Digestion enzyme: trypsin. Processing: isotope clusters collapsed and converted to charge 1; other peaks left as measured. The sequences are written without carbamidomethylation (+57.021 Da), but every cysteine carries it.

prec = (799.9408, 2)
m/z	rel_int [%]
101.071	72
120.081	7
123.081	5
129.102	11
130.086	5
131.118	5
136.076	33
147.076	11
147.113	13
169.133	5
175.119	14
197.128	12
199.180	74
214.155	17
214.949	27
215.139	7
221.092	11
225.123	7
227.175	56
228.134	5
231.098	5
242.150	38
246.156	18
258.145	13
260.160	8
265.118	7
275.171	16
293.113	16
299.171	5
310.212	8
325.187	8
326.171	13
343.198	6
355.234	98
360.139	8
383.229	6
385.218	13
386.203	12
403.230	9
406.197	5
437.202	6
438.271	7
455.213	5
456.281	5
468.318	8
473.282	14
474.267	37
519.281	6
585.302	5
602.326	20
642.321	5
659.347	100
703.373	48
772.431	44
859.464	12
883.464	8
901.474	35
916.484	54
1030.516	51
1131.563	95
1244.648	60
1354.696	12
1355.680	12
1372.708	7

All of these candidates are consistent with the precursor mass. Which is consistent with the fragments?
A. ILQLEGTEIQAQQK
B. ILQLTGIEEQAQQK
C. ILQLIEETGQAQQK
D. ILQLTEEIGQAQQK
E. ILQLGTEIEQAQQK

D - ILQLTEEIGQAQQK.

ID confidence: 99%
What each peak is:
ion	m/z
imm. Q	101.071
y1-H2O	129.102
y1-NH3	130.086
y1	147.113
internal-LT-H2O	197.128
a2	199.180
internal-LQ-CO	214.155
internal-LT	215.139
b2	227.175
internal-TE	231.098
internal-LQ	242.150
y2-NH3	258.145
y2	275.171
internal-IGQ	299.171
internal-QLT-H2O	325.187
internal-QLT	343.198
b3	355.234
internal-TEE	360.139
y3-H2O	385.218
y3-NH3	386.203
y3	403.230
internal-LQLT	456.281
b4	468.318
y4	474.267
y5-NH3	585.302
y5	602.326
y6-NH3	642.321
y6	659.347
y7	772.431
y8-H2O	883.464
y8	901.474
y9	1030.516
y10	1131.563
y11	1244.648
y12-H2O	1354.696
y12-NH3	1355.680
y12	1372.708